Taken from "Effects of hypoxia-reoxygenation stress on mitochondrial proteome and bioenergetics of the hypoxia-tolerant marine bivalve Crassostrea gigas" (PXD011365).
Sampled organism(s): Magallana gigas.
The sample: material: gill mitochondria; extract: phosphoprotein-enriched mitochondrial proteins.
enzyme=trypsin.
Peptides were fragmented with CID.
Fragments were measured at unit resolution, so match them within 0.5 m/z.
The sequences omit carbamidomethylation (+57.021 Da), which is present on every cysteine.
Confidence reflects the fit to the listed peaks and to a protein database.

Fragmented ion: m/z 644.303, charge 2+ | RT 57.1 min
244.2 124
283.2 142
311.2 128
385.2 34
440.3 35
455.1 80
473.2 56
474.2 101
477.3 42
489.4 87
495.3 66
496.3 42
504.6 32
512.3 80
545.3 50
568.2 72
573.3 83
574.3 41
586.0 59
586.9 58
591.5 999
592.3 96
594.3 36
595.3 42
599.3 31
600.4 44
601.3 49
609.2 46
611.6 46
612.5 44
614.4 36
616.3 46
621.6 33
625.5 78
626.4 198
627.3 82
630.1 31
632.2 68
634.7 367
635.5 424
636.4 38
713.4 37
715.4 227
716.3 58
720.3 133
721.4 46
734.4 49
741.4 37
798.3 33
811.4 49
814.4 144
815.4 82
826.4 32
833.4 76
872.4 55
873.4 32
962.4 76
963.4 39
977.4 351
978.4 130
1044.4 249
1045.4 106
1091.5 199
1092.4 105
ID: YFYVNQGGDPK
Confidence in the match: confident
Close rivals: none found
PTMs: none; Calculated mass: 1286.5932 Da; Matched intensity: 42%; Bond coverage: 7 of 10; Observed mass: 1286.591 Da
Ions assigned:
244.2 124 y2
283.2 142 a2
311.2 128 b2
385.2 34 ?
440.3 35 ?
455.1 80 ?
473.2 56 y5
474.2 101 b3
477.3 42 ?
489.4 87 y9++
495.3 66 ?
496.3 42 ?
504.6 32 ?
512.3 80 ?
545.3 50 a4
568.2 72 ?
573.3 83 b4
574.3 41 b4 13C
586.0 59 ?
586.9 58 ?
591.5 999 ?
592.3 96 ?
594.3 36 ?
595.3 42 ?
599.3 31 ?
600.4 44 ?
601.3 49 y6
609.2 46 ?
611.6 46 ?
612.5 44 ?
614.4 36 ?
616.3 46 ?
621.6 33 ?
625.5 78 ?
626.4 198 ?
627.3 82 ?
630.1 31 ?
632.2 68 ?
634.7 367 ?
635.5 424 p-H2O++
636.4 38 ?
713.4 37 ?
715.4 227 y7
716.3 58 y7 13C
720.3 133 ?
721.4 46 ?
734.4 49 ?
741.4 37 ?
798.3 33 b6-NH3
811.4 49 ?
814.4 144 y8
815.4 82 b6
826.4 32 ?
833.4 76 ?
872.4 55 b7
873.4 32 b7 13C
962.4 76 ?
963.4 39 ?
977.4 351 y9
978.4 130 y9 13C
1044.4 249 b9
1045.4 106 b9 13C
1091.5 199 ?
1092.4 105 ?